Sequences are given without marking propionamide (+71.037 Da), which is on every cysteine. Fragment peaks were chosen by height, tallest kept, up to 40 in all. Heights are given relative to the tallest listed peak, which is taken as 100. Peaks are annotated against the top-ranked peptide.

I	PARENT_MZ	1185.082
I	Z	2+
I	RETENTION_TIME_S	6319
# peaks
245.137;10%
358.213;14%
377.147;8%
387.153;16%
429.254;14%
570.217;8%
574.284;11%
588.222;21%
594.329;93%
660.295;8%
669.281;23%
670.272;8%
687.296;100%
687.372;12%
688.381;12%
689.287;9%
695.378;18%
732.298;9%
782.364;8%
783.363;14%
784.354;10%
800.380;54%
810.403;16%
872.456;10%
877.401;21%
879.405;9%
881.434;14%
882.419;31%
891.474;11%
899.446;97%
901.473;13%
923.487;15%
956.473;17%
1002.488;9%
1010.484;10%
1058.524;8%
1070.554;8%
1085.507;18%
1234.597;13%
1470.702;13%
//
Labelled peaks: y5 (594.329), y6 +T (695.378), y7 +D (810.403), y8 +L (923.487), y9 +F (1070.554), y13 (1470.702), b4 (387.153), b6 +SN (588.222), b7 +V (687.296), b8 +L (800.380), b9 +V (899.446), b10 +G (956.473), b11 +E (1085.507), b6-H2O (570.217), b7-H2O (669.281), b7-NH3 (670.272), b8-H2O (782.364), b9-H2O (881.434), b9-NH3 (882.419), int(PFI) (358.213)
Best hit: DAEASNVLVGEVDFLDTPFIAF (near certain)
Calculated monoisotopic mass: 2368.1475 Da | Intensity explained: 73% | Bonds covered: 12 of 21 | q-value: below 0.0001 | Protein: Electrogenic sodium bicarbonate cotransporter 1 (SLC4A4, Q9Y6R1) | Protein positions: 281-302 | Taxon: Homo sapiens | Measured neutral mass: 2368.149 Da | Peptide ends: one end was not made by the enzyme | Order taken from the database: D1-A4, S5-N6, V12-D13, P18-F22

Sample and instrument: Derived from Homo sapiens. The proteins underwent trypsin digestion. MS instrument: timsTOF Pro.